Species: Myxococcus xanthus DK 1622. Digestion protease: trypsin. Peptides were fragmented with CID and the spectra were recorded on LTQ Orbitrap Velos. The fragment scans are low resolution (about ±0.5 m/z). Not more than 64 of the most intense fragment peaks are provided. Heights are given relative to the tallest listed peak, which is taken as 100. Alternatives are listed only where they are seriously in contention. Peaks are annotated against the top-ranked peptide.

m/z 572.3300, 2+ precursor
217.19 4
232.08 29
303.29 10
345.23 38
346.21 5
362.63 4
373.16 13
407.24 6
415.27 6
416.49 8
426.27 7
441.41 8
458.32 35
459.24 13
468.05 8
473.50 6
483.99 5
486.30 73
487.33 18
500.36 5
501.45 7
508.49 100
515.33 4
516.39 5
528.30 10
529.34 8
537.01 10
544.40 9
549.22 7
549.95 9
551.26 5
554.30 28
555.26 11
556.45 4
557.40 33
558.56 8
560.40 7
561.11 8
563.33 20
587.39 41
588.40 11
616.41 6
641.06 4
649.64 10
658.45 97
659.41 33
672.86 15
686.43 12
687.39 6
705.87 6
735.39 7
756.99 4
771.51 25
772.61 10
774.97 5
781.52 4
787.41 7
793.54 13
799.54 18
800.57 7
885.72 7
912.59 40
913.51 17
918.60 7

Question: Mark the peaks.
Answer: 232.08 [y2]; 345.23 [y3]; 458.32 [y4]; 587.39 [y5]; 658.45 [y6]; 771.51 [y7]; 918.60 [y8]; 508.49 [y9^2]; 537.01 [y10^2]; 373.16 [b4]; 486.30 [b5]; 557.40 [b6]; 686.43 [b7]; 799.54 [b8]; 912.59 [b9]; 441.41 [y4-17]; 781.52 [b8-18]; 563.33 [precursor-18^2]; 459.24 [y4+i]; 487.33 [b5+i]; 558.56 [b6+i]; 588.40 [y5+i]; 659.41 [y6+i]; 687.39 [b7+i]; 772.61 [y7+i]; 800.57 [b8+i]; 913.51 [b9+i]

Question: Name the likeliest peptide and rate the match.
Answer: AGPFLAELLGR
Confidence: 99%

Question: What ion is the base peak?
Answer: The signal at m/z 508.49 corresponds to y9^2, namely the last 9 residues (PFLAELLGR), charge 2+.

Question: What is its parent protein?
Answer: Succinyl-diaminopimelate desuccinylase (MXAN_6777, Q1CXH9), residues 201 to 211.

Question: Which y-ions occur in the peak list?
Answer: y2, y3, y4, y5, y6, y7, y8, y9 and y10.

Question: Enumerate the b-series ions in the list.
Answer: b4, b5, b6, b7, b8 and b9.